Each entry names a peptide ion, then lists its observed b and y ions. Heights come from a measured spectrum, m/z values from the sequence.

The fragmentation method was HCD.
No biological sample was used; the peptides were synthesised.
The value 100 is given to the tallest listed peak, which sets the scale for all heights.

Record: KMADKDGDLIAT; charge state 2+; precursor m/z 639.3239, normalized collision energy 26
{120.066, 28} y1;
{191.103, 34} y2;
{260.143, 9} b2;
{304.187, 4} y3;
{331.180, 7} b3;
{431.192, 8} b8²⁺;
{446.207, 15} b4;
{474.238, 3} y9²⁺;
{487.734, 60} b9²⁺;
{509.756, 6} y10²⁺;
{544.276, 100} b10²⁺;
{574.302, 6} b5;
{579.795, 82} b11²⁺;
{689.329, 8} b6;
{832.441, 5} y8;
{861.377, 11} b8;
{947.468, 5} y9;
{974.461, 42} b9;
{1018.505, 19} y10;
{1087.545, 38} b10;
{1149.546, 14} y11;
{1158.582, 6} b11

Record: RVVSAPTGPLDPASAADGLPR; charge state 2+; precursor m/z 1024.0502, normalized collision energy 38
{175.119, 7} y1;
{272.172, 11} y2;
{385.256, 2} y3;
{442.277, 87} y4;
{513.314, 8} b5;
{557.304, 2} y5;
{699.378, 1} y7;
{711.415, 3} b7;
{768.436, 6} b8;
{954.500, 100} y10;
{978.573, 4} b10;
{1069.527, 2} y11;
{1093.600, 99} b11;
{1534.786, 3} y16;
{1605.823, 8} y17

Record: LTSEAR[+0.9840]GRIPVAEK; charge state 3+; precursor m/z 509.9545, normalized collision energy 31
{147.113, 13} y1;
{215.139, 23} b2;
{272.160, 5} y5²⁺;
{276.155, 9} y2;
{347.193, 20} y3;
{436.733, 2} b8²⁺;
{446.261, 2} y4;
{543.314, 36} y5;
{549.325, 17} y10²⁺;
{613.846, 9} y11²⁺;
{626.854, 3} b12²⁺;
{656.398, 4} y6;
{657.362, 100} y12²⁺;
{691.375, 6} b13²⁺;
{707.886, 62} y13²⁺;
{872.458, 10} b8

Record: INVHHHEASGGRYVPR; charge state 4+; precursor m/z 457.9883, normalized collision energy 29
{175.119, 2} y1;
{186.124, 5} y3²⁺;
{228.134, 12} b2;
{272.172, 2} y2;
{369.693, 2} b6²⁺;
{402.727, 1} y7²⁺;
{410.211, 17} y11³⁺;
{434.215, 4} b7²⁺;
{446.243, 6} y8²⁺;
{455.897, 24} y12³⁺;
{464.262, 2} b4;
{481.762, 19} y9²⁺;
{501.583, 46} y13³⁺;
{534.303, 2} y4;
{534.606, 31} y14³⁺;
{546.283, 24} y10²⁺;
{570.271, 2} b11²⁺;
{572.621, 100} y15³⁺;
{601.320, 4} b5;
{614.813, 48} y11²⁺;
{683.342, 43} y12²⁺;
{751.872, 9} y13²⁺

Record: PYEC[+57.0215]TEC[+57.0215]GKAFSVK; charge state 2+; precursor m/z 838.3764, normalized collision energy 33
{147.113, 36} y1;
{246.181, 27} y2;
{261.123, 100} b2;
{333.213, 50} y3;
{390.166, 75} b3;
{480.282, 30} y4;
{550.197, 25} b4;
{551.319, 39} y5;
{563.782, 4} y10²⁺;
{598.739, 6} b10²⁺;
{643.797, 26} y11²⁺;
{679.414, 12} y6;
{708.318, 42} y12²⁺;
{736.435, 40} y7;
{765.324, 4} b13²⁺;
{780.287, 18} b6;
{789.850, 56} y13²⁺;
{896.466, 56} y8;
{940.318, 6} b7;
{997.339, 6} b8;
{1025.508, 42} y9;
{1125.434, 15} b9;
{1126.556, 60} y10;
{1196.471, 16} b10;
{1286.587, 69} y11;
{1343.539, 12} b11;
{1415.629, 70} y12;
{1430.572, 5} b12;
{1529.640, 5} b13;
{1578.693, 19} y13

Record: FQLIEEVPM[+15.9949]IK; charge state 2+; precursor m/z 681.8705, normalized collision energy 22
{147.113, 4} y1;
{276.134, 100} b2;
{389.218, 68} b3;
{502.302, 28} b4;
{504.285, 56} y4;
{544.307, 7} y9²⁺;
{603.353, 17} y5;
{608.336, 8} y10²⁺;
{631.345, 9} b5;
{732.396, 28} y6;
{760.388, 9} b6;
{859.456, 20} b7;
{861.439, 91} y7;
{974.523, 69} y8;
{1087.607, 100} y9;
{1216.628, 4} b10